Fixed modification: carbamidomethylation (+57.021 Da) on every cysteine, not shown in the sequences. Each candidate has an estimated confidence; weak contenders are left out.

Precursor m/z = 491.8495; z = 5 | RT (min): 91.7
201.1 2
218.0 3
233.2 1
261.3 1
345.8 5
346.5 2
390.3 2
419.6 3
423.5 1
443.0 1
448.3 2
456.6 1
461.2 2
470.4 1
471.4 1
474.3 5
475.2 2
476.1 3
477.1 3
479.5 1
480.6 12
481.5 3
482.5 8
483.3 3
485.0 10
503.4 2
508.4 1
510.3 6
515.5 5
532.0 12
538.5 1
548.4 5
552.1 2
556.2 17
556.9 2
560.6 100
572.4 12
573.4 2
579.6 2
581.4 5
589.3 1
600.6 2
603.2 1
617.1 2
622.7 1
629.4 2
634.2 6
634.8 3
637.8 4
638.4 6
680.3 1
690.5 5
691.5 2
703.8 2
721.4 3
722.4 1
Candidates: {"GCNSHWAVYIGKDEVVHLVGSK": "99%"}
Modified residues: only the fixed ones; Formula: C109H167N31O32S; Calculated monoisotopic mass: 2454.2114 Da; Share of listed intensity explained: 12%; Cleavages seen: 3 of 21; Protein: LRAT domain-containing protein (A0A8W8L634); Observed mass: 2454.211 Da
Fragment matches:
201.1 2 ?
218.0 3 b2
233.2 1 ?
261.3 1 ?
345.8 5 ?
346.5 2 ?
390.3 2 ?
419.6 3 ?
423.5 1 ?
443.0 1 ?
448.3 2 ?
456.6 1 ?
461.2 2 ?
470.4 1 ?
471.4 1 ?
474.3 5 ?
475.2 2 ?
476.1 3 ?
477.1 3 ?
479.5 1 ?
480.6 12 ?
481.5 3 ?
482.5 8 ?
483.3 3 ?
485.0 10 ?
503.4 2 ?
508.4 1 ?
510.3 6 ?
515.5 5 ?
532.0 12 ?
538.5 1 ?
548.4 5 ?
552.1 2 ?
556.2 17 b5
556.9 2 ?
560.6 100 ?
572.4 12 y16+++
573.4 2 ?
579.6 2 ?
581.4 5 ?
589.3 1 ?
600.6 2 ?
603.2 1 ?
617.1 2 ?
622.7 1 ?
629.4 2 ?
634.2 6 ?
634.8 3 ?
637.8 4 ?
638.4 6 ?
680.3 1 ?
690.5 5 ?
691.5 2 ?
703.8 2 ?
721.4 3 y7-H2O
722.4 1 y7-H2O M+1

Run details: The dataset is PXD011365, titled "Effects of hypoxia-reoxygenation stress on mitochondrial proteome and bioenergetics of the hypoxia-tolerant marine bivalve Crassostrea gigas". The sample is from Magallana gigas. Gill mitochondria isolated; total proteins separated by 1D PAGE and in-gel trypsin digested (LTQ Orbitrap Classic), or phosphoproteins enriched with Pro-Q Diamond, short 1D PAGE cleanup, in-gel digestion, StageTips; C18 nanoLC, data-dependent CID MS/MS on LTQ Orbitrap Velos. Recorded for this sample: material: gill mitochondria; extract: phosphoprotein-enriched mitochondrial proteins. enzyme=trypsin. Fragmentation = CID. Fragment masses are of low resolution, good to about 0.5 m/z.